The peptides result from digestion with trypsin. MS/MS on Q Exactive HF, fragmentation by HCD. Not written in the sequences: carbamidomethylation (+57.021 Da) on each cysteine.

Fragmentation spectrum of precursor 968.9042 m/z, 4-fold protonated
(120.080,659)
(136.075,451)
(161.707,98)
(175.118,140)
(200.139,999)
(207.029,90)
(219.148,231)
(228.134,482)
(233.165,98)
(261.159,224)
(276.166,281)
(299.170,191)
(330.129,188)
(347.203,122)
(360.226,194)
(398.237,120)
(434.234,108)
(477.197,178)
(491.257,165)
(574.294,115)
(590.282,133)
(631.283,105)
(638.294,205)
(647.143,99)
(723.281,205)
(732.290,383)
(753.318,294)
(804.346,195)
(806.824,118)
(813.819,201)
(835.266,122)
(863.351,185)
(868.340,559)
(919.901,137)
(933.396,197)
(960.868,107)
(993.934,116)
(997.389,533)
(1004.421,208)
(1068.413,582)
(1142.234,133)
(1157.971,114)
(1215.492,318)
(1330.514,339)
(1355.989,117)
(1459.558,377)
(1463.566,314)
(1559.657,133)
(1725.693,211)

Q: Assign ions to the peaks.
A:
  120.080 imm(F)
  136.075 imm(Y)
  175.118 y1
  200.139 a2
  228.134 b2
  233.165 internal IF-CO
  261.159 internal IF
  276.166 y2
  299.170 b3
  330.129 internal VDD
  347.203 y3
  360.226 internal VIF
  434.234 y4
  477.197 internal FVDD
  491.257 y5
  574.294 y6-CH4SO
  638.294 y6
  723.281 b14-H2O(2+)
  732.290 b14(2+)
  753.318 y7
  804.346 y8-CH4SO
  813.819 b15(2+)
  863.351 b16(2+)
  868.340 y8
  919.901 b17(2+)
  997.389 y9
  1004.421 y10-CH4SO
  1068.413 y10
  1215.492 y11
  1330.514 y12
  1459.558 y13
  1463.566 b14
  1725.693 b16

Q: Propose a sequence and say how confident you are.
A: NIADSKN[Deamidated]DN[Deamidated]GTDSEYVIFVDDVEDFAEDDM[Oxidation]GSATR
Confidence in the match: fairly confident
Competing matches: n/a

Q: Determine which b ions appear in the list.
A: b2, b3, b14, b15, b16 and b17.

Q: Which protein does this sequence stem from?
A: PEFG-CTERM sorting domain-containing protein (NVIE_013530, A0A060HPV9), residues 182 to 216.